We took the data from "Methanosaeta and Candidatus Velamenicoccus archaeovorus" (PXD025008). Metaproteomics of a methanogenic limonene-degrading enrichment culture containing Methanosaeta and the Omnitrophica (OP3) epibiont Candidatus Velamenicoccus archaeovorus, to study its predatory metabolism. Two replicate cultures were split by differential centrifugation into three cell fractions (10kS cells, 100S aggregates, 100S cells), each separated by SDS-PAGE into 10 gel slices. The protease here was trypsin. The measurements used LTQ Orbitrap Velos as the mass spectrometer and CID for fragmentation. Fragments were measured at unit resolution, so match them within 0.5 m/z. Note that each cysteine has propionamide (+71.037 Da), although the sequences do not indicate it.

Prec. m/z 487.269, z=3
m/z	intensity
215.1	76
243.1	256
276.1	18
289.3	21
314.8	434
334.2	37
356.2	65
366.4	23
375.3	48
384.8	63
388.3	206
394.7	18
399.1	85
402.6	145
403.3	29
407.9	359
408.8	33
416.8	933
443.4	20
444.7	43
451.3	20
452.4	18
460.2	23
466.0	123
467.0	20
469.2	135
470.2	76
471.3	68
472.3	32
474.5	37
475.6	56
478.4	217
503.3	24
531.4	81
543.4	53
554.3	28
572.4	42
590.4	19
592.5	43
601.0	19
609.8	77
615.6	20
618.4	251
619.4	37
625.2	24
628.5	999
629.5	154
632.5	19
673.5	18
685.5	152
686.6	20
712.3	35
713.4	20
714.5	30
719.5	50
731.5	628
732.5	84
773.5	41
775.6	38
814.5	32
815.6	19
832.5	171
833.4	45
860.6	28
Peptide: NKDITLM(ox)PGVSIR
Estimated confidence: 99%
Mods: oxidation on M7; Formula: C62H110N18O20S; Theoretical neutral mass: 1458.7864 Da; Matched intensity: 58%; Backbone bonds with an ion: 7 of 12; Measured neutral mass: 1458.785 Da; Order taken from the database: N1-K2, D3-T5, S11-R13
Peak labels:
y_3	375.3
y_4	474.5
y_5	531.4
y_6	628.5
y_6++	314.8
y_7	775.6
y_7++	388.3
y_8++	444.7
b_2	243.1
b_5	572.4
b_6	685.5
b_7	832.5
b_7++	416.8
b_5-H2O	554.3
b_7-H2O	814.5
b_7-H2O++	407.9
y_6 M+1	629.5
b_6 M+1	686.6
b_7-H2O M+1	815.6
b_7 M+1	833.4